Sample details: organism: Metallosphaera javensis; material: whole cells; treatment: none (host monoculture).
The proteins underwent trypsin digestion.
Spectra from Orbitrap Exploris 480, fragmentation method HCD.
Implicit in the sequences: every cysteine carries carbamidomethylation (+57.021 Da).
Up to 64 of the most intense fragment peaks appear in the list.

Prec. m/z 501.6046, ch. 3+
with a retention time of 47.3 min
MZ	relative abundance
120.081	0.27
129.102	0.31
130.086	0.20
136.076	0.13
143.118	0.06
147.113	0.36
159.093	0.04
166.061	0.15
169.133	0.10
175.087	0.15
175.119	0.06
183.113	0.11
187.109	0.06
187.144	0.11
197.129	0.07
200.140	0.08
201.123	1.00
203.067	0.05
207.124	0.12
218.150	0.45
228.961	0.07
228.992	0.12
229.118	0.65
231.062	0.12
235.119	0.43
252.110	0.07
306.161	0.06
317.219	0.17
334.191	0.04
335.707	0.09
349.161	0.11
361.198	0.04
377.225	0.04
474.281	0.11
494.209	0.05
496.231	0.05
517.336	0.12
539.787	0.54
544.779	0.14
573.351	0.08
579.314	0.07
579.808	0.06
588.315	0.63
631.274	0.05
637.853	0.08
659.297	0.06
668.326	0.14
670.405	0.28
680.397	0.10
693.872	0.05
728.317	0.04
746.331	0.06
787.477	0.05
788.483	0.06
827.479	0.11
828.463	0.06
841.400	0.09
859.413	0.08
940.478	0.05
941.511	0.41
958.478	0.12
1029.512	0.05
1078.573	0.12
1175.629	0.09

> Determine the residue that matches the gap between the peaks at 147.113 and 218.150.
The step is 71.037; alanine (A) has residue mass 71.037 and matches it.

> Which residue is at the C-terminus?
Lysine (K)

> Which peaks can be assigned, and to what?
120.081,imm F
129.102,y1-18
130.086,y1-17
136.076,imm Y
147.113,y1
169.133,VP-28 internal
197.129,VP internal
200.140,y2-18
201.123,a2
207.124,PH-28 internal
218.150,y2
229.118,b2
235.119,PH internal
252.110,HN internal
317.219,y3
334.191,VPH internal
349.161,PHN internal
496.231,PHNF internal
517.336,y5
539.787,y9^2+
579.314,y10-18^2+
579.808,y10-17^2+
588.315,y10^2+
637.853,y11^2+
659.297,PHNFY internal
680.397,y6
746.331,PHNFYS internal
941.511,y8
1078.573,y9
1175.629,y10

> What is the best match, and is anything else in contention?
VEVPHNFYSIVAK
Reliability: 0.99
Other contenders: n/a

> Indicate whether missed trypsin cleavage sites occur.
There are none.

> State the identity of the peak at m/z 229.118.
m/z 229.118: b2, the first 2 residues (VE), charge 1+.

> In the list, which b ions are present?
b2.

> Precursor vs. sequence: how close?
-0.6 ppm, based on a calculated m/z of 501.6049.